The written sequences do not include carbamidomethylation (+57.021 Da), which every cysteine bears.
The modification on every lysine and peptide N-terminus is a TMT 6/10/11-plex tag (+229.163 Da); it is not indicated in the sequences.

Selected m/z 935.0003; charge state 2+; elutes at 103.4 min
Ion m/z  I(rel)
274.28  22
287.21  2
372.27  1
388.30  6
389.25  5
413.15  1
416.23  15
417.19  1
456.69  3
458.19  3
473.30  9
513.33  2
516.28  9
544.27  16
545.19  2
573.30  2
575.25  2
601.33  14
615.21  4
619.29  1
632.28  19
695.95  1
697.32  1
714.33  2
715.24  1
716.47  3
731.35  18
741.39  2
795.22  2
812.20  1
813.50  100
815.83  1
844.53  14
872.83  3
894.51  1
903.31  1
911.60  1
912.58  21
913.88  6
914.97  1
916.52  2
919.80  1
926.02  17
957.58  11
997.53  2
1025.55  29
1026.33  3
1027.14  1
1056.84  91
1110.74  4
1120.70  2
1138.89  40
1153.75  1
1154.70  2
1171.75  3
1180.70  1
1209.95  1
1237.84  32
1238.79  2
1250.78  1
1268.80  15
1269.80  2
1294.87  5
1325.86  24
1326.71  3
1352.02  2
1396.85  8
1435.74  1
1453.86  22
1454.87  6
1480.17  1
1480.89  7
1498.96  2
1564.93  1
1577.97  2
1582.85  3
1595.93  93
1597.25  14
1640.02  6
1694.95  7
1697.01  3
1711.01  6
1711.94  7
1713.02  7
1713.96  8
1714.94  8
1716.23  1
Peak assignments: 274.28: y2; 575.25: y5; 632.28: y6; 731.35: y7; 844.53: y8; 957.58: y9; 1056.84: y10; 1171.75: y11; 1268.80: y12; 1325.86: y13; 1396.85: y14; 1453.86: y15; 1582.85: y16; 416.23: b2; 473.30: b3; 544.27: b4; 601.33: b5; 813.50: b7; 912.58: b8; 1025.55: b9; 1138.89: b10; 1237.84: b11; 1294.87: b12; 1352.02: b13; 1480.89: b14; 1595.93: b15; 1694.95: b16; 1577.97: b15-H2O; 388.30: a2; 516.28: a4; 1110.74: a10; 926.02: p-H2O²⁺; 417.19: b2 M+1; 545.19: b4 M+1; 1238.79: b11 M+1; 1269.80: y12 M+1; 1326.71: y13 M+1; 1454.87: y15 M+1
Shortlist:
1. GEGAGPDVLIVGGEDVR, 99%
Modifications: only the fixed ones | Molecular formula: C77[13C]4H134N21[15N]O28 | Theoretical neutral mass: 1867.9842 Da | Precursor error: +1.0 ppm | Share of listed intensity explained: 83% | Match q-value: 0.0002 | Source protein: FAD-dependent oxidoreductase (PAPYR_1887, A0ABQ8UW21) | Residues: 482-498 | Measured neutral mass: 1867.986 Da

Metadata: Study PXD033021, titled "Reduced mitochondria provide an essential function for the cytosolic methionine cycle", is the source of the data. Sample species: Paratrimastix pyriformis. Recorded for this sample: material: cells; tmt channels: differential centrifugation subcellular fractions (LOPIT). Digestion was done with trypsin. Instrument: Orbitrap Fusion (fragmentation by CID). Fragment masses are of low resolution, good to about 0.5 m/z.